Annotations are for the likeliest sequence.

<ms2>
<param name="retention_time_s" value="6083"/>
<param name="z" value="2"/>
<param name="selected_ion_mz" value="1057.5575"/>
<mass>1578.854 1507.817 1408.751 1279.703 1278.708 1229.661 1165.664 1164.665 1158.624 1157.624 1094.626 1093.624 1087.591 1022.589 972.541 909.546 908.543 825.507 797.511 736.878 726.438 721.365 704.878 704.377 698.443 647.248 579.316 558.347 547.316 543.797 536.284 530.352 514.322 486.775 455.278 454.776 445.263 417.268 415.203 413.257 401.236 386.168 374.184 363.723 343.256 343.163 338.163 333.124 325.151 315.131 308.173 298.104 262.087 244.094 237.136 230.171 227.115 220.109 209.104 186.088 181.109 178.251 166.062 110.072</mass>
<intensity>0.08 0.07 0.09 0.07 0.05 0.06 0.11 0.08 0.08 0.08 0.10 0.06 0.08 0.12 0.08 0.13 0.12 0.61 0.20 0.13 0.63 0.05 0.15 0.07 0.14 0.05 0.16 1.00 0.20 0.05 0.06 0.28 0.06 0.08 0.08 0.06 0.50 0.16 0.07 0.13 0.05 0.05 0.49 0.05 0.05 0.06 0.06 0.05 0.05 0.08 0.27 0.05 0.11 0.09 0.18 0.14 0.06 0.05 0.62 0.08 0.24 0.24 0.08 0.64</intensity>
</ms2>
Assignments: 374.184 y3+ +HAF; 445.263 b3+ +[TMT6plex]-GGT; 558.347 b4+ +L; 726.438 b6+ +PA; 825.507 b7+ +V; 972.541 b8+ +M[Oxidation]; 1157.624 b10+ +NA; 908.543 b8-CH4SO+; 1022.589 b9-CH4SO+; 1093.624 b10-CH4SO+; 1164.665 b11-CH4SO+; 1278.708 b12-CH4SO+; 417.268 a3+; 530.352 a4+; 698.443 a6+; 797.511 a7+; 181.109 internal HA-CO; 186.088 internal NA; 209.104 internal HA; 237.136 internal VH; 244.094 internal NE; 262.087 internal M[Oxidation]N; 308.173 internal AVH; 315.131 internal ANE; 325.151 internal NEV-H2O; 333.124 internal M[Oxidation]NA; 343.163 internal NEV; 386.168 internal AANE; 415.203 internal PAVM[Oxidation]; 110.072 imm H; 230.171 tag ion; 909.546 b8-CH4SO+ isotope; 1158.624 b10+ isotope; 1165.664 b11-CH4SO+ isotope; 1279.703 b12-CH4SO+ isotope
Plausible peptides: {"[TMT6plex]-GGTLPAVM[Oxidation]NAANEVAVHAF": "moderate, 75%"}

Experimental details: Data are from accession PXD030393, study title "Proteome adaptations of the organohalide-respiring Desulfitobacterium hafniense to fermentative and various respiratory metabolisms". Species of origin: Desulfitobacterium hafniense DCB-2. Proteolysis: trypsin. Acquisition details: instrument Orbitrap Fusion Lumos, fragmentation HCD.